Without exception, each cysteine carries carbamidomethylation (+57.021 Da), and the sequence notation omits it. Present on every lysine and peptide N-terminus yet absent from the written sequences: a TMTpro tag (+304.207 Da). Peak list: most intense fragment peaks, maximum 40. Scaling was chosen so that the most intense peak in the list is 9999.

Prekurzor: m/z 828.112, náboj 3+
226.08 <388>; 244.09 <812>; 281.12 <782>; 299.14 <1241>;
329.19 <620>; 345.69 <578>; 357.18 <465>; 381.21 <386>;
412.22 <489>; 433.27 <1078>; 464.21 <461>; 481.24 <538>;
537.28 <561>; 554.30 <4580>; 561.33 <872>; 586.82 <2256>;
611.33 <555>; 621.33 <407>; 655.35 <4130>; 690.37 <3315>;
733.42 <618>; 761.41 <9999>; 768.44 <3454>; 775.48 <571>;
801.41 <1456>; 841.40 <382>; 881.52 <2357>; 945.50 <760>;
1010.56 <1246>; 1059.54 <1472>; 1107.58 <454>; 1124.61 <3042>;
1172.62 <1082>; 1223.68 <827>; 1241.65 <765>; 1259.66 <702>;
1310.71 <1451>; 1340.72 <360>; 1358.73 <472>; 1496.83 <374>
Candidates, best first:
* QQEAPSNLSVNELLTPQGPR (99%)
PTMs: only the fixed ones | Theoretical neutral mass: 2481.3148 Da | Share of listed intensity explained: 86% | Residues the ladder does not order: P5-S6, P16-Q17, G18-R20
What each peak is:
NE-H2O internal	226.08
NE internal	244.09
PSN-H2O internal	281.12
PSN internal	299.14
y3	329.19
NEL internal	357.18
PSNL internal	412.22
b1	433.27
y5-NH3	537.28
y5	554.30
b2	561.33
y6	655.35
b3	690.37
a4	733.42
b4	761.41
y7	768.44
y8	881.52
b6	945.50
y9	1010.56
b7	1059.54
y10-NH3	1107.58
y10	1124.61
b8	1172.62
y11	1223.68
b9-H2O	1241.65
b9	1259.66
y12	1310.71
b10-H2O	1340.72
b10	1358.73

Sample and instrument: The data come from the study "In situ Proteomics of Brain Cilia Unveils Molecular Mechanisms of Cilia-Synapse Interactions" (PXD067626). The sample was taken from Mus musculus. Sample conditions: extract: streptavidin-enriched biotinylated proteins; fraction: fraction 5. For digestion, trypsin was used. Ions fragmented via HCD.